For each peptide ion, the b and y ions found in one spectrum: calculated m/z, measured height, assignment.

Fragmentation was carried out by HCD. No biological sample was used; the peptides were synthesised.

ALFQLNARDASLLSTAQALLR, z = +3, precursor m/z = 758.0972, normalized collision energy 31
1) 175.119;12 y1+
2) 185.128;21 b2+
3) 288.203;8 y2+
4) 332.197;5 b3+
5) 386.737;1 y7++
6) 401.287;7 y3+
7) 460.255;4 b4+
8) 472.324;14 y4+
9) 515.277;4 b9++
10) 550.796;6 b10++
11) 573.340;4 b5+
12) 594.312;13 b11++
13) 600.383;29 y5+
14) 650.854;4 b12++
15) 671.420;38 y6+
16) 707.396;2 b13++
17) 757.936;6 y14++
18) 772.468;37 y7+
19) 793.455;5 y15++
20) 850.476;23 y16++
21) 859.500;100 y8+
22) 907.018;27 y17++
23) 971.047;27 y18++
24) 972.584;31 y9+
25) 1029.548;4 b9+
26) 1044.582;30 y19++
27) 1085.668;6 y10+
28) 1100.585;7 b10+
29) 1172.700;4 y11+
30) 1187.617;23 b11+
31) 1300.701;26 b12+
32) 1358.764;2 y13+
33) 1413.785;6 b13+
34) 1500.817;2 b14+

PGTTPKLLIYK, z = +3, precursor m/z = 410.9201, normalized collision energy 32
1) 147.113;54 y1+
2) 155.081;100 b2+
3) 256.129;7 b3+
4) 310.176;38 y2+
5) 348.208;15 b7++
6) 357.177;13 b4+
7) 423.260;12 y3+
8) 437.792;14 y7++
9) 536.344;18 y4+
10) 567.350;11 y10++
11) 582.325;7 b6+
12) 649.428;11 y5+
13) 808.493;9 b8+
14) 874.576;8 y7+

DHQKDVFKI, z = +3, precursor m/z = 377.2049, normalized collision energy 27
1) 132.102;47 y1+
2) 253.093;100 b2+
3) 255.127;9 b4++
4) 260.197;48 y2+
5) 312.640;47 b5++
6) 362.175;12 b6++
7) 381.152;30 b3+
8) 407.265;42 y3+
9) 499.756;37 b8++
10) 506.334;16 y4+
11) 621.361;8 y5+
12) 624.274;27 b5+
13) 723.342;14 b6+
14) 870.410;20 b7+

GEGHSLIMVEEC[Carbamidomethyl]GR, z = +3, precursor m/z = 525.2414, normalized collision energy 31
1) 175.119;5 y1+
2) 187.071;1 b2+
3) 196.589;1 y3++
4) 232.140;12 y2+
5) 347.680;1 b7++
6) 381.152;3 b4+
7) 392.171;26 y3+
8) 413.200;1 b8++
9) 440.686;1 y7++
10) 468.184;4 b5+
11) 521.214;48 y4+
12) 581.268;18 b6+
13) 650.256;100 y5+
14) 694.352;48 b7+
15) 749.325;52 y6+
16) 825.392;42 b8+
17) 880.365;18 y7+
18) 924.461;8 b9+

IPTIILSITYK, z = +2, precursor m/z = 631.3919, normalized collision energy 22
1) 147.113;2 y1+
2) 211.144;14 b2+
3) 310.176;3 y2+
4) 312.192;10 b3+
5) 411.224;3 y3+
6) 419.258;1 y7++
7) 425.276;13 b4+
8) 524.308;4 y4+
9) 526.324;4 y9++
10) 538.360;10 b5+
11) 574.850;100 y10++
12) 611.340;12 y5+
13) 651.444;5 b6+
14) 724.424;17 y6+
15) 738.476;2 b7+
16) 837.508;29 y7+
17) 950.592;10 y8+
18) 952.608;2 b9+
19) 1051.640;24 y9+
20) 1148.693;8 y10+

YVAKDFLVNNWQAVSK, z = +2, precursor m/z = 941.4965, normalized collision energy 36
1) 147.113;25 y1+
2) 234.145;100 y2+
3) 263.139;94 b2+
4) 333.213;32 y3+
5) 334.176;19 b3+
6) 404.250;57 y4+
7) 532.309;34 y5+
8) 577.298;40 b5+
9) 675.846;6 b11++
10) 718.388;28 y6+
11) 724.366;19 b6+
12) 810.431;4 y14++
13) 832.431;24 y7+
14) 837.451;15 b7+
15) 936.519;7 b8+
16) 946.474;45 y8+
17) 1045.542;40 y9+
18) 1050.562;5 b9+
19) 1158.627;22 y10+
20) 1164.605;18 b10+
21) 1305.695;6 y11+
22) 1420.722;15 y12+

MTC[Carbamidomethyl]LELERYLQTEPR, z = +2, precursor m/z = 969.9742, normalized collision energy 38
1) 175.119;20 y1+
2) 233.095;4 b2+
3) 272.172;100 y2+
4) 393.126;12 b3+
5) 401.214;2 y3+
6) 502.262;4 y4+
7) 506.210;3 b4+
8) 531.788;7 y8++
9) 596.309;1 y9++
10) 630.321;4 y5+
11) 635.253;4 b5+
12) 652.852;7 y10++
13) 743.405;6 y6+
14) 748.337;2 b6+
15) 773.915;3 y12++
16) 853.930;2 y13++
17) 904.454;2 y14++
18) 906.468;12 y7+
19) 1062.569;1 y8+
20) 1196.544;3 b9+
21) 1309.628;3 b10+
22) 1437.687;2 b11+
23) 1538.734;2 b12+
24) 1667.777;15 b13+